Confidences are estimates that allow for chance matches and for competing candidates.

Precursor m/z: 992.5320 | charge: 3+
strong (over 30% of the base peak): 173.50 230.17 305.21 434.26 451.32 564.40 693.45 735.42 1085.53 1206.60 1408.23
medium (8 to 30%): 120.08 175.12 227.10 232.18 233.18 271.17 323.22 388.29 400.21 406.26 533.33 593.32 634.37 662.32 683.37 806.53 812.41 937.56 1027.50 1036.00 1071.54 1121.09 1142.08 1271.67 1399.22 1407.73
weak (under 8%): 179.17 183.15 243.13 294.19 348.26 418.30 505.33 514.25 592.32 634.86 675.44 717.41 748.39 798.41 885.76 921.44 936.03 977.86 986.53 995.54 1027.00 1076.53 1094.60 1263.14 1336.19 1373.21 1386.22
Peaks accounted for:
y1: 451.32
b1: 434.26
y2: 564.40
intact tag: 305.21
b18++: 1206.60
y3: 693.45
b4: 735.42
b16++: 1085.53
y4: 806.53
b15++: 1036.00
b2: 533.33
b3: 634.37
b17++: 1142.08
b11++: 812.41
y19++: 1271.67
a1: 406.26
y16++: 1121.09
b15-H2O++ isotope: 1027.50
b9++: 683.37
a2: 505.33
internal-EL: 243.13
b7: 1094.60
b4-H2O: 717.41
b19++: 1263.14
parent-H2O+++: 986.53
b16-H2O++: 1076.53
b6: 995.54
b15-H2O++: 1027.00
y3-H2O: 675.44
Best match: (+304.21)-EVTTPYVRDEELSC(+57.02)SVLELK(+304.21)
Reliability: 0.99
PTMs: a TMTpro tag on the N-terminus, carbamidomethylation on C14 and a TMTpro tag on K20
Precursor mass error: -2.6 ppm
Backbone bonds with an ion: 13 of 19
Stretches of unproven order: P5-Y6, R8-D9, L12-S15

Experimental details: The origin of the sample is Rattus norvegicus. Recorded for this sample: material: whole brain. Enzyme used for proteolysis: trypsin. MS/MS on Orbitrap Fusion, fragmentation by HCD.